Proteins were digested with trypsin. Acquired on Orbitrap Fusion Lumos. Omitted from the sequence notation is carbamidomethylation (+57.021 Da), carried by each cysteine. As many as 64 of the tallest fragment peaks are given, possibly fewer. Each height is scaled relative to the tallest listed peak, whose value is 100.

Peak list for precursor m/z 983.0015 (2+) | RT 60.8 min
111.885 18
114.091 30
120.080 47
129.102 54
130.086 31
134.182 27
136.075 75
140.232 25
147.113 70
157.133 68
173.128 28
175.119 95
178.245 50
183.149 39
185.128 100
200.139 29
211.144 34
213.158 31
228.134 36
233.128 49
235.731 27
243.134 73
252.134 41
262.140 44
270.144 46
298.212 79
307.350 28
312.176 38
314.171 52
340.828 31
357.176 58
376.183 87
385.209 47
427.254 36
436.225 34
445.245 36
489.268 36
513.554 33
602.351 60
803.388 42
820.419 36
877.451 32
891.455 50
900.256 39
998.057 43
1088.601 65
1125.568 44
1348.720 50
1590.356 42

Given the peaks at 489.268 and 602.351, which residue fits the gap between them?
The observed gap, 113.083, agrees with the residue mass of leucine or isoleucine (L/I), 113.084.

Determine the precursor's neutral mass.
1963.988 Da, obtained as 2 × (m/z − 1.00728).

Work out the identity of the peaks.
147.113 → y1 +K
262.140 → y2 +D
376.183 → y3 +N
489.268 → y4 +L
602.351 → y5 +L
820.419 → y6 +W[Dioxidation]
891.455 → y7 +A
185.128 → b2 +AI
298.212 → b3 +I
427.254 → b4 +E
129.102 → y1-H2O
130.086 → y1-NH3
803.388 → y6-NH3
157.133 → a2
314.171 → int(IEA)
445.245 → int(W[Dioxidation]LL)
120.080 → immonium F

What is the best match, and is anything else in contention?
AIIEALDNSFAW[Dioxidation]LLNDK (prob. 90%)

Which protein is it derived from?
Glucose-6-phosphate isomerase (pgi, A0A2G9IE43), residues 90 to 106.

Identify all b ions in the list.
b2, b3 and b4.

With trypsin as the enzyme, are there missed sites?
Zero missed sites.

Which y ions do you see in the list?
y1, y2, y3, y4, y5, y6 and y7.